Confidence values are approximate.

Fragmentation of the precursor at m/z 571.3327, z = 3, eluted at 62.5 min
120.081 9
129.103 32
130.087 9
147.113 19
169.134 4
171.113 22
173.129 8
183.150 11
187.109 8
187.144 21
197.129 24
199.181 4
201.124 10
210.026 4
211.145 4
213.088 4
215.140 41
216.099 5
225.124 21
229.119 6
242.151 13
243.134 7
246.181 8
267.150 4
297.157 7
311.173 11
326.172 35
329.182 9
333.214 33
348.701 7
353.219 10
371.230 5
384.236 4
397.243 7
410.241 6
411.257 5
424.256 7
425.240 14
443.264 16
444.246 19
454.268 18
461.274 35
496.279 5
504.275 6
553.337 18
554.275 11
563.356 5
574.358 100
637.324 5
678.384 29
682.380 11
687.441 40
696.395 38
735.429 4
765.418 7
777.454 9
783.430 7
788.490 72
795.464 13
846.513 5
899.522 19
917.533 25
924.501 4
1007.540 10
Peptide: [Acetyl]-SIKPLDVETIIQSVK (0.80); or other (0.20)
Precursor neutral mass: 1710.976 Da
Fragment ions:
y1-H2O	129.103
y1-NH3	130.087
y1	147.113
PL-CO internal	183.150
SV internal	187.109
LD-CO internal	201.124
PL internal	211.145
a2	215.140
QS internal	216.099
b2-H2O	225.124
LD internal	229.119
IQ internal	242.151
b2	243.134
y2	246.181
IQS-H2O internal	311.173
PLD internal	326.172
IQS internal	329.182
y3	333.214
b6 2+	348.701
b3-H2O	353.219
b3	371.230
PLDV internal	425.240
y4-H2O	443.264
y4-NH3	444.246
KPLD internal	454.268
y4	461.274
b9-H2O 2+	504.275
b5-H2O	563.356
y5	574.358
b6-H2O	678.384
y6	687.441
b6	696.395
y13 2+	735.429
b7-H2O	777.454
y7	788.490
b7	795.464
y8-H2O	899.522
y8	917.533
b8	924.501
b9-H2O	1007.540

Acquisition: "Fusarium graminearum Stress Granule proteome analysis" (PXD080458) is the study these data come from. Organism: Fusarium graminearum. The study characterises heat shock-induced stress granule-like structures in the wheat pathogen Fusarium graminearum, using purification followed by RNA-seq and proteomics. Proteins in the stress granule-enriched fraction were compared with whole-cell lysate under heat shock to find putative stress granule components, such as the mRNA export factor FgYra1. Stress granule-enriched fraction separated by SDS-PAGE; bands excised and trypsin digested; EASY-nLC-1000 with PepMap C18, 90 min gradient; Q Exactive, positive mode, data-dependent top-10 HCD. Sample conditions: extract: stress granule-enriched fraction. The peptides come from proteins digested with trypsin. The spectra were recorded on Q Exactive.